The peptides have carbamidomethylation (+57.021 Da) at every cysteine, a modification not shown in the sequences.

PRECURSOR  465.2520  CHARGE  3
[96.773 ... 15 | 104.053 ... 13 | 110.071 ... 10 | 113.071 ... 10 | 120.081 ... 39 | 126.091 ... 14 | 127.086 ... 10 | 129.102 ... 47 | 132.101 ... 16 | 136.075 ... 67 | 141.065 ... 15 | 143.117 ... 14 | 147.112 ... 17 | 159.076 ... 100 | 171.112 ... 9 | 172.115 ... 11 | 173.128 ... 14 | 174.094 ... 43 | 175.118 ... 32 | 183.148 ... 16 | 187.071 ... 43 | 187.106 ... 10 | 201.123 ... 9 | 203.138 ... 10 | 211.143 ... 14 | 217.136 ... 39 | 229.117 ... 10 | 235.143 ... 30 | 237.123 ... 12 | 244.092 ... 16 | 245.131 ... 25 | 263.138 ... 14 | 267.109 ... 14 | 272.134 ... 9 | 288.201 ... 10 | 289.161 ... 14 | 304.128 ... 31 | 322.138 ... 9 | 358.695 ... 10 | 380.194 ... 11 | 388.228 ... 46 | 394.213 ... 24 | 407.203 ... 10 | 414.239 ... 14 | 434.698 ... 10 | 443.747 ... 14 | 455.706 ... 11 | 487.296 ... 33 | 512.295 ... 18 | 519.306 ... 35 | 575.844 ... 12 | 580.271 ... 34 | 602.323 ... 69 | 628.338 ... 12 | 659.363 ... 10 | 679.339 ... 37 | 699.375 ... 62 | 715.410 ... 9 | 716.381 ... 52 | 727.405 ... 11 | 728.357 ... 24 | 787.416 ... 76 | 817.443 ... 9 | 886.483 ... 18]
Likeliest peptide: EHLAEVLDVVNR
Conf.: confident, 99%
Modified residues: none | Calculated monoisotopic mass: 1392.7361 Da | Bond coverage: 9 of 11 | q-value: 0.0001 | Measured neutral mass: 1392.734 Da | Order taken from the database: E1-H2, A4-E5
Peak identities:
175.118: y_1
289.161: y_2
388.228: y_3
487.296: y_4
602.323: y_5
715.410: y_6
267.109: b_2
380.194: b_3
580.271: b_5
679.339: b_6
272.134: y_2-NH3
110.071: imm. H

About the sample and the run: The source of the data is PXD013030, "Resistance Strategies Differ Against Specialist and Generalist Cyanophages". Recorded for this sample: organism: Synechococcus; treatment: cyanophage infection. The proteins underwent trypsin digestion. These are HCD spectra acquired on Q Exactive.